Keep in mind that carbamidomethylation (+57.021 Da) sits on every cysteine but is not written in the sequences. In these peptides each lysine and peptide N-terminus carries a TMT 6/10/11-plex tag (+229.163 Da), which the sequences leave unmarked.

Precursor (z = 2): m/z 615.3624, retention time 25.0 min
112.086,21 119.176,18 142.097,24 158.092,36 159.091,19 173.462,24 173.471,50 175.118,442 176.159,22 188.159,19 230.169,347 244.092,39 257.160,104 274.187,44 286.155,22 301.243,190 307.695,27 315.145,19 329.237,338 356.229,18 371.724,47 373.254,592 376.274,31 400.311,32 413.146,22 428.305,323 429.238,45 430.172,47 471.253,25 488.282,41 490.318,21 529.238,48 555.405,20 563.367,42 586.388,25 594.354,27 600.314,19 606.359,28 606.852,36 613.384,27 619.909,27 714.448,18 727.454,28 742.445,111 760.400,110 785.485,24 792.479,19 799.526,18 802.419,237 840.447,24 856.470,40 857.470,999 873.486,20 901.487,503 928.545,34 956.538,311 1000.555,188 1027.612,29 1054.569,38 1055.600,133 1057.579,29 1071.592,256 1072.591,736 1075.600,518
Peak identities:
m/z 857.47: b5
m/z 373.25: y3
m/z 901.49: y7
m/z 175.12: y1
m/z 230.17: cleaved tag
m/z 329.24: b1
m/z 428.31: b2
m/z 956.54: b6
m/z 802.42: y6
m/z 301.24: a1
m/z 1055.60: b7
m/z 742.45: b4
m/z 257.16: y2-NH3
m/z 529.24: int VWQD
m/z 430.17: int WQD
m/z 274.19: y2
m/z 488.28: y4
m/z 244.09: int QD
m/z 606.85: p-NH3^2+
m/z 158.09: y1-NH3
m/z 928.55: a6
m/z 400.31: a2
m/z 1027.61: a7
m/z 606.36: p-H2O^2+
m/z 586.39: a3
m/z 471.25: y4-NH3
m/z 840.45: b5-NH3
m/z 286.16: int VW
m/z 112.09: Imm-R-NH3
m/z 159.09: Imm-W
m/z 315.15: int WQ
m/z 714.45: a4
m/z 356.23: y3-NH3
ID: VVWQDVVR
Est. probability: 0.99
Modified residues: only the fixed ones
Error: -2.3 ppm
Intensity explained: 67%
Cleavages seen: 6 of 7
Protein's organism: Chaetomium thermophilum
Residues the ladder does not order: W3-Q4

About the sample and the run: The sample is from Thermochaetoides thermophila. Sample details: strain: CGMCC 3.17990; material: mycelium; medium: CCM medium; time: 3 days growth; temperature: 30, 50 and 55 °C mixed in one TMT set; fraction: 14. Digestion: trypsin. Fragmentation: HCD; instrument: Q Exactive Plus.